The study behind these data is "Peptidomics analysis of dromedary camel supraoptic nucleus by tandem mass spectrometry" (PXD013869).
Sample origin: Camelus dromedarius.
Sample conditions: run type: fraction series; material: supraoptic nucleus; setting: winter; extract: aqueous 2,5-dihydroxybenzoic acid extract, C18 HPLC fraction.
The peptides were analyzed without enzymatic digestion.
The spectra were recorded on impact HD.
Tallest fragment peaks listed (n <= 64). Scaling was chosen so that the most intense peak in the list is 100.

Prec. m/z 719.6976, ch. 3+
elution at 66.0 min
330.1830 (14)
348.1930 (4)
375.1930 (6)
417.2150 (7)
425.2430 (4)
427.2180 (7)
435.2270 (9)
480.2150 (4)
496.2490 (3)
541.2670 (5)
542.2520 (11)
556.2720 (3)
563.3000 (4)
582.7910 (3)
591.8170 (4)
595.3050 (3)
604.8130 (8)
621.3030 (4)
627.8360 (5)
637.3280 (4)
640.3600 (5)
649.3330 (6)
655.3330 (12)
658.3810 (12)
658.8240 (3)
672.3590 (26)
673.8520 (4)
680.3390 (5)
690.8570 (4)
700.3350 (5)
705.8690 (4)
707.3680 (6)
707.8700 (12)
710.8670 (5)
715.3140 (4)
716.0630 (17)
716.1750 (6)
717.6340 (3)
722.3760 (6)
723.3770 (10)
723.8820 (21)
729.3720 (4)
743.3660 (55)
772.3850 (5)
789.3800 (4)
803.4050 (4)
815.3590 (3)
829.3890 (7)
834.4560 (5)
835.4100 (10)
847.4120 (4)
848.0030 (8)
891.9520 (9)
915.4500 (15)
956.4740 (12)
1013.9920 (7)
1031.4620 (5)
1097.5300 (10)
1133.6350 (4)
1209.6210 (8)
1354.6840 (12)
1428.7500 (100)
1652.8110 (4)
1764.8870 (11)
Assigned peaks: 375.1930: y3; 541.2670: int(PSLEN); 621.3030: b12++; 655.3330: y6-NH3; 672.3590: y6; 743.3660: b14++; 803.4050: y7; 835.4100: b16++; 891.9520: b17++; 956.4740: b18++; 1354.6840: b13; 1764.8870: b17-H2O
Leading candidate: SVRRSYSSSSGSLMPSLENL (prob. 90%)
Modified residues: none | Elemental formula: C89H149N27O33S | Mass error: +8.2 ppm | Share of listed intensity explained: 28% | Backbone bonds with an ion: 6 of 19 | Source protein: Neurofilament light polypeptide (Cadr_000029644, A0A5N4CAX8) | Location: 52-71 | Taxon: Camelus dromedarius | Order not shown by the fragments: S1-S12, P15-S16, N19-L20